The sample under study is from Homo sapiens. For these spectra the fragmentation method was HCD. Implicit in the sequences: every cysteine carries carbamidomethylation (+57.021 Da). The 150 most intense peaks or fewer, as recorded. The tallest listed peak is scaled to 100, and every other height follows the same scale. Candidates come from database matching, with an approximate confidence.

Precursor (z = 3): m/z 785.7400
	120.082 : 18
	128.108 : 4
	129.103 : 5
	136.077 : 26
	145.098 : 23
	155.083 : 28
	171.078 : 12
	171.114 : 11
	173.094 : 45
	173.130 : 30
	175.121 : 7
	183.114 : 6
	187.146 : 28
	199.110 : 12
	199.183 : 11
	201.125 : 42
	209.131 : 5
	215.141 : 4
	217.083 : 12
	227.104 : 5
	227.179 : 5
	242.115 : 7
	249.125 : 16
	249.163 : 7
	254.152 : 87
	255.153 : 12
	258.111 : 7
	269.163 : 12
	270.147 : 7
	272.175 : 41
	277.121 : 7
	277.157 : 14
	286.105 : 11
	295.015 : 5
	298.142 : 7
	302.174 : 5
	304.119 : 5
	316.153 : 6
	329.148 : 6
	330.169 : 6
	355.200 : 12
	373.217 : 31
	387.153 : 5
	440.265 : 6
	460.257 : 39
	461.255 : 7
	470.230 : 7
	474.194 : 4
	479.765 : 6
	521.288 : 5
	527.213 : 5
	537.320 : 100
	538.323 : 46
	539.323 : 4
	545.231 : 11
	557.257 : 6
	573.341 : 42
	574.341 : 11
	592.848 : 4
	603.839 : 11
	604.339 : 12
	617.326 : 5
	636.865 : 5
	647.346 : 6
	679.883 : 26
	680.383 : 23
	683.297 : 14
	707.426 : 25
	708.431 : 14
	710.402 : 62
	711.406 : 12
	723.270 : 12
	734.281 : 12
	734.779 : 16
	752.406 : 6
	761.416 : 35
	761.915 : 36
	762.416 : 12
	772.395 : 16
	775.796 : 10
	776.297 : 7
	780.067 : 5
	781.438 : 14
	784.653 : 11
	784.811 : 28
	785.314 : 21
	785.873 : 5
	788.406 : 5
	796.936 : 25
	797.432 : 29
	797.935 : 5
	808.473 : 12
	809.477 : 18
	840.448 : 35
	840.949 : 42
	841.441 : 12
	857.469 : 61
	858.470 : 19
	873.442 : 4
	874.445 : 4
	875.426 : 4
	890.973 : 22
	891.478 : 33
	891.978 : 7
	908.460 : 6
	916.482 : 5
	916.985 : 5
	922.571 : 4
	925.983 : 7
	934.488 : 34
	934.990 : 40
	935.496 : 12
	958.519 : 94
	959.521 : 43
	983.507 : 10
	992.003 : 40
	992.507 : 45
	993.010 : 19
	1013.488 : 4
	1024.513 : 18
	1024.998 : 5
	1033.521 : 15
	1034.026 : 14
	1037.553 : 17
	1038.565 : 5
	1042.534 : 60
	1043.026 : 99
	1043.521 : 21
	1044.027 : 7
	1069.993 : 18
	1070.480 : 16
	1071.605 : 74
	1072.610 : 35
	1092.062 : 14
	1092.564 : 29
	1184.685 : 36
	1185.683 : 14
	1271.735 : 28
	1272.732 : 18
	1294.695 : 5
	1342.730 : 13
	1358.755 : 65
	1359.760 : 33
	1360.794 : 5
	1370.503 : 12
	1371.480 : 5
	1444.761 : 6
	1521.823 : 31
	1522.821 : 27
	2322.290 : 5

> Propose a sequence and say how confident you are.
1) ATVTDSTSAYSSLLTFHLSTPR (99%)

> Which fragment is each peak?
[(175.121, "y1"), (272.175, "y2"), (460.257, "y4"), (573.341, "y5"), (710.402, "y6"), (857.469, "y7"), (958.519, "y8"), (479.765, "y8^2"), (1071.605, "y9"), (1184.685, "y10"), (592.848, "y10^2"), (1271.735, "y11"), (1358.755, "y12"), (679.883, "y12^2"), (1521.823, "y13"), (761.416, "y13^2"), (796.936, "y14^2"), (840.448, "y15^2"), (890.973, "y16^2"), (934.488, "y17^2"), (1042.534, "y19^2"), (1092.062, "y20^2"), (173.094, "b2"), (992.003, "b19^2"), (752.406, "y13-H2O^2"), (925.983, "y17-NH3^2"), (155.083, "b2-H2O"), (254.152, "b3-H2O"), (355.200, "b4-H2O"), (470.230, "b5-H2O"), (557.257, "b6-H2O"), (1033.521, "b20-H2O^2"), (145.098, "a2"), (780.067, "parent-NH3^3"), (171.114, "internal TP-CO"), (173.130, "internal TV-CO"), (183.114, "internal TV-H2O"), (187.146, "internal LT-CO"), (199.110, "internal TP"), (199.183, "internal LL-CO"), (201.125, "internal TV"), (215.141, "internal LT"), (217.083, "internal TD"), (227.179, "internal LL"), (249.125, "internal TF"), (286.105, "internal TDS-H2O"), (298.142, "internal VTD-H2O"), (302.174, "internal TVT"), (304.119, "internal TDS"), (316.153, "internal VTD"), (120.082, "imm(F)"), (136.077, "imm(Y)"), (255.153, "b3-H2O iso1"), (461.255, "y4 iso1"), (574.341, "y5 iso1"), (680.383, "y12^2 iso1"), (711.406, "y6 iso1"), (761.915, "y13^2 iso1"), (762.416, "y13^2 iso2"), (797.432, "y14^2 iso1"), (797.935, "y14^2 iso2"), (840.949, "y15^2 iso1"), (858.470, "y7 iso1"), (891.478, "y16^2 iso1"), (891.978, "y16^2 iso2"), (934.990, "y17^2 iso1"), (935.496, "y17^2 iso2"), (959.521, "y8 iso1"), (992.507, "b19^2 iso1"), (993.010, "b19^2 iso2"), (1034.026, "b20-H2O^2 iso1"), (1072.610, "y9 iso1"), (1092.564, "y20^2 iso1"), (1185.683, "y10 iso1"), (1272.732, "y11 iso1"), (1359.760, "y12 iso1"), (1522.821, "y13 iso1")]

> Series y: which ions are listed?
y1, y2, y4, y5, y6, y7, y8, y9, y10, y11, y12, y13, y14, y15, y16, y17, y19 and y20.

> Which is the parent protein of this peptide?
Inhibin beta E chain (INHBE, P58166), residues 96 to 117.